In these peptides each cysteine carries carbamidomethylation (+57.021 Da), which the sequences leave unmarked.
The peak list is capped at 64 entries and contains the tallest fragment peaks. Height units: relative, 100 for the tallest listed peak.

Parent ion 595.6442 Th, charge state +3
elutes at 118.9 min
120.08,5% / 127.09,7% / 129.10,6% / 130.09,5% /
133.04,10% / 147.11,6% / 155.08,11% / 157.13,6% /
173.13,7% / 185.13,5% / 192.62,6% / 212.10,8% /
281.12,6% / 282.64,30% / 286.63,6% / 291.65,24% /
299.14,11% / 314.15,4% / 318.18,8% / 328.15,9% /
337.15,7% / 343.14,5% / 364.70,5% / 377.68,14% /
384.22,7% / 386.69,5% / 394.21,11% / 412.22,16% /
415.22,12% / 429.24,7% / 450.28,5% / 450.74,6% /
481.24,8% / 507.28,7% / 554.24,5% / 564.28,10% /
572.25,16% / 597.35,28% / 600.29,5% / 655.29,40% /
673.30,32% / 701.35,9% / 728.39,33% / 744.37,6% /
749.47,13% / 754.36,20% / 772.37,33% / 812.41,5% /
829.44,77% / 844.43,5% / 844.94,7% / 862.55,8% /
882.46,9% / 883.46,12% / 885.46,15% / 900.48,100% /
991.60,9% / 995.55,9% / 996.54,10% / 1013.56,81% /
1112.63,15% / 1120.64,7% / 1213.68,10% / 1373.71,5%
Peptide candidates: {"PGGSLCTVLATMFRFK": "99%"}
Modified residues: only the fixed ones
Molecular formula: C80H129N21O21S2
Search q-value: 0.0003
Stretches of unproven order: R14-F15
Peaks accounted for:
  147.11 y1+
  450.28 y3+
  597.35 y4+
  728.39 y5+
  364.70 y5++
  829.44 y6+
  415.22 y6++
  900.48 y7+
  450.74 y7++
  1013.56 y8+
  507.28 y8++
  1112.63 y9+
  1213.68 y10+
  1373.71 y11+
  844.43 y15++
  155.08 b2+
  212.10 b3+
  299.14 b4+
  412.22 b5+
  572.25 b6+
  673.30 b7+
  772.37 b8+
  885.46 b9+
  129.10 y1-H2O+
  130.09 y1-NH3+
  812.41 y6-NH3+
  882.46 y7-H2O+
  883.46 y7-NH3+
  995.55 y8-H2O+
  281.12 b4-H2O+
  394.21 b5-H2O+
  554.24 b6-H2O+
  655.29 b7-H2O+
  754.36 b8-H2O+
  127.09 a2+
  384.22 a5+
  744.37 a8+
  157.13 int LA-CO
  185.13 int LA
  120.08 immonium F
  133.04 immonium C(cam)
  844.94 y15++ M+1
  996.54 y8-H2O+ M+1

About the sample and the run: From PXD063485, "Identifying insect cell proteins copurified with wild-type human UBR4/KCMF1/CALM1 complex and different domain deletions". Organism of origin: Trichoplusia ni. Human UBR4/KCMF1/CALM1 E4 ubiquitin ligase complexes (wild type and deletions of the KCMF1 ZZ-DZB domain, the UBR4 BS2 domain or the UBR4 UBL domain) were purified from insect cells. LC-MS identified insect proteins that copurify with the complexes, looking for proteins lost on domain deletion. Digests with three proteases were used to map the native N-termini of the copurified proteins. Each run is a combined search result covering several complex variants. Recorded for this sample: strain: High Five cells; material: purified recombinant human UBR4/KCMF1/CALM1 complex with copurified insect proteins; extract: HisTrap affinity and size-exclusion purification. The proteins underwent trypsin digestion. Precursors were fragmented using HCD; instrument: Orbitrap Exploris 480.